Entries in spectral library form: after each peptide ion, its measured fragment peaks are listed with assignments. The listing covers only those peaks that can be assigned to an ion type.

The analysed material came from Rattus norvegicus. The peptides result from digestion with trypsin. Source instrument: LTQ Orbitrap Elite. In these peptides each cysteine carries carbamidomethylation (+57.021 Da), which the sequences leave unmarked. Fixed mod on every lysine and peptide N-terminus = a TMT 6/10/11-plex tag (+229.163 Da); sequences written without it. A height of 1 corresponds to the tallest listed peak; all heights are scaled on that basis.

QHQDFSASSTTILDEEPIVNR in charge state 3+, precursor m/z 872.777
101.071  0.18 imm(Q)
102.055  0.16 imm(E)
110.071  0.42 imm(H)
112.086  0.08 imm(R-NH3)
120.080  0.14 imm(F)
158.092  0.09 y1-NH3
175.119  0.35 y1
183.149  0.11 internal PI-CO
211.144  0.09 internal PI
230.170  1.00 cleaved tag
245.076  0.09 internal DE
272.135  0.09 y2-NH3
289.162  0.15 y2
312.177  0.12 b3++
358.229  0.16 b1
369.690  0.53 b4++
388.231  0.09 y3
443.223  0.25 b5++
477.735  0.57 b6-H2O++
486.740  0.53 b6++
495.288  0.31 b2
513.253  0.44 b7-H2O++
522.258  0.28 b7++
556.769  0.37 b8-H2O++
565.776  0.22 b8++
581.341  0.11 y5-NH3
598.366  0.69 y5
600.286  0.21 b9-H2O++
623.344  0.12 b3
650.806  0.11 b10-H2O++
701.333  0.20 b11-H2O++
727.408  0.23 y6
738.372  0.22 b4
856.452  0.36 y7
885.442  0.16 b5
971.479  0.53 y8
1043.510  0.14 b7
1084.564  0.66 y9
1197.649  0.19 y10
1298.691  0.18 y11
How sure: 99%

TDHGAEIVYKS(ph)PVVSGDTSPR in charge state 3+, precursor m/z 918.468
110.071  0.06 imm(H)
175.119  0.10 y1
230.170  0.46 cleaved tag
255.145  0.23 y2-NH3
272.172  0.14 y2
331.218  0.08 b1
342.177  0.04 y3-NH3
420.706  0.20 b6++
446.245  0.53 b2
460.252  0.66 y4
477.248  0.11 b7++
555.307  0.04 a3
583.304  0.10 b3
632.298  0.05 y6
640.323  0.05 b4
711.361  0.06 b5
719.333  0.12 y7
720.902  0.06 y12-H3PO4++
786.943  0.18 b10++
802.435  0.07 y13-H3PO4++
818.402  0.09 y8
821.454  0.46 b11-H3PO4++
840.406  0.19 b6
885.810  1.00 p-H3PO4+++
953.490  0.11 b7
969.052  0.04 b14-H3PO4++
996.514  0.04 y10-H2O
1014.522  0.45 y10
1037.063  0.07 y18-H3PO4++
1052.556  0.12 b8
1083.542  0.10 y11-H3PO4
1098.587  0.16 b17-H3PO4++
1105.591  0.13 y19-H3PO4++
1215.623  0.05 b9
1241.144  0.06 b20-H3PO4++
1603.869  0.04 y13-H3PO4
How sure: 99%

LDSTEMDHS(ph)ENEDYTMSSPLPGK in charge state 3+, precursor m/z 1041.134
110.071  0.13 imm(H)
136.076  0.02 imm(Y)
183.149  0.03 internal PL-CO
211.144  0.02 internal PL
230.170  0.15 cleaved tag
265.679  0.03 y3++
315.258  0.02 a1
343.255  0.04 b1
376.276  0.12 y1
433.297  0.05 y2
458.282  0.12 b2
530.350  1.00 y3
545.312  0.02 b3
579.769  0.06 b8++
614.279  0.09 b9-H3PO4++
643.435  0.06 y4
646.361  0.03 b4
663.269  0.02 b9++
678.801  0.08 b10-H3PO4++
735.823  0.07 b11-H3PO4++
740.488  0.34 y5
747.408  0.02 a5
775.405  0.10 b5
784.812  0.03 b11++
785.313  0.03 b11++ 13C
800.346  0.07 b12-H3PO4++
827.519  0.13 y6
857.858  0.22 b13-H3PO4++
878.451  0.02 a6
897.843  0.04 b13-H2O++
906.445  0.06 b6
906.845  0.09 b13++
914.552  0.15 y7
939.390  0.05 b14-H3PO4++
939.892  0.06 b14-H3PO4++ 13C
988.380  0.03 b14++
989.913  0.04 b15-H3PO4++
1003.464  0.02 b7-H2O
1021.472  0.24 b7
1029.892  0.05 b15-H2O++
1045.592  0.09 y8
1146.639  0.06 y9
1158.530  0.05 b8
1227.547  0.02 b9-H3PO4
1309.701  0.02 y10
1424.728  0.02 y11
How sure: 99%

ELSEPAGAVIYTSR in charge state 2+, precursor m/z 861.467
112.087  0.08 imm(R-NH3)
136.076  0.09 imm(Y)
158.092  0.11 y1-NH3
175.119  0.50 y1
226.119  0.12 internal PAG
230.170  0.93 cleaved tag
245.124  0.12 y2-NH3
262.151  0.11 y2
297.156  0.16 internal PAGA
331.218  0.43 a1
359.213  0.91 b1
396.226  0.13 y7-H2O++
444.304  0.14 a2
472.297  0.47 b2
509.312  0.10 internal PAGAVI
526.264  0.12 y4
559.329  0.44 b3
639.351  0.11 y5
660.374  0.25 a4
688.371  0.61 b4
852.472  0.21 p-H2O++
866.482  0.19 y8
913.485  0.21 b7
956.528  0.14 a8
984.520  0.37 b8
1034.564  1.00 y10
1083.597  0.31 b9
1250.640  0.40 y12
1363.724  0.32 y13
1547.831  0.09 b13
How sure: 99%

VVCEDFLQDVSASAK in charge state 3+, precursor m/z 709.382
101.071  0.12 imm(Q)
102.055  0.11 imm(E)
120.081  0.72 imm(F)
133.043  0.07 imm(C(cam))
187.108  0.09 internal VS
230.170  0.47 cleaved tag
242.150  0.07 internal LQ
244.093  0.24 internal QD
329.239  0.13 b1
343.162  0.04 internal QDV
357.176  0.14 internal LQD
376.276  0.54 y1
405.109  0.07 internal CED
428.306  0.21 b2
447.313  0.26 y2
516.337  0.04 y3-H2O
534.344  0.41 y3
588.339  0.16 b3
605.382  0.27 y4
674.406  0.08 y5-H2O
692.414  0.73 y5
717.383  0.10 b4
791.484  0.10 y6
832.407  1.00 b5
906.508  0.14 y7
951.476  0.13 a6
979.475  0.82 b6
1092.559  0.33 b7
1335.646  0.11 b9
How sure: 99%